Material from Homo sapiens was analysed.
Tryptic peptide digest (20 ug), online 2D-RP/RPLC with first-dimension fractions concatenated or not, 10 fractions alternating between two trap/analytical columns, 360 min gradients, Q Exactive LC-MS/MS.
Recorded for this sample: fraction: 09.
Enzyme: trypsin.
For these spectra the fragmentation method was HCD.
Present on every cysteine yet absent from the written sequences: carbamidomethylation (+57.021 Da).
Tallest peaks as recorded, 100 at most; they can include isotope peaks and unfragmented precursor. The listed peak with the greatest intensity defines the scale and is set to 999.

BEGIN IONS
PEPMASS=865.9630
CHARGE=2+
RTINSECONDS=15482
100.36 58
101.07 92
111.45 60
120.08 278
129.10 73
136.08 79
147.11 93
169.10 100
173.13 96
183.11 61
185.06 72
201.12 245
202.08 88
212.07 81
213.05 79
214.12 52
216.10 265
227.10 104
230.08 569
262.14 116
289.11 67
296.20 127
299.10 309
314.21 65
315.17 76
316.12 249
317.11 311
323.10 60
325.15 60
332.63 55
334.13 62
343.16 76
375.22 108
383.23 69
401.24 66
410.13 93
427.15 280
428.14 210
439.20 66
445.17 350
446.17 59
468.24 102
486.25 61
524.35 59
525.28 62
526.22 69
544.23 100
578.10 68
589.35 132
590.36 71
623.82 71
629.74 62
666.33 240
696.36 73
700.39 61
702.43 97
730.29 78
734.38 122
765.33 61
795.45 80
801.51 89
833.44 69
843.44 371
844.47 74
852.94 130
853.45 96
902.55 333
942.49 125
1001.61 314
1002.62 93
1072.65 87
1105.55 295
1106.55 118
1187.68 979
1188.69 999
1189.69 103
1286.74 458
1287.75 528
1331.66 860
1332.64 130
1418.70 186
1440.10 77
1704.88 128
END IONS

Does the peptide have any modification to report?
Affirmative: deamidation on N6.

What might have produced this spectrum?
- DNSQVN[Deamidated]AVTVLTLLDK [0.99]

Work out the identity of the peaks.
mz,ion
147.11,y1
262.14,y2
375.22,y3
589.35,y5
702.43,y6
801.51,y7
902.55,y8
1001.61,y9
1072.65,y10
1187.68,y11
1286.74,y12
230.08,b2
317.11,b3
445.17,b4
544.23,b5
730.29,b7
129.10,y1-H2O
212.07,b2-H2O
213.05,b2-NH3
299.10,b3-H2O
427.15,b4-H2O
428.14,b4-NH3
526.22,b5-H2O
202.08,a2
289.11,a3
173.13,VT-CO internal
183.11,VT-H2O internal
201.12,VT internal
216.10,SQ internal
296.20,TVL-H2O internal
314.21,TVL internal
315.17,SQV internal
343.16,QVN[Deamidated] internal
101.07,imm(Q)
446.17,b4 isotope
590.36,y5 isotope
1002.62,y9 isotope
1188.69,y11 isotope
1189.69,y11 2nd isotope
1287.75,y12 isotope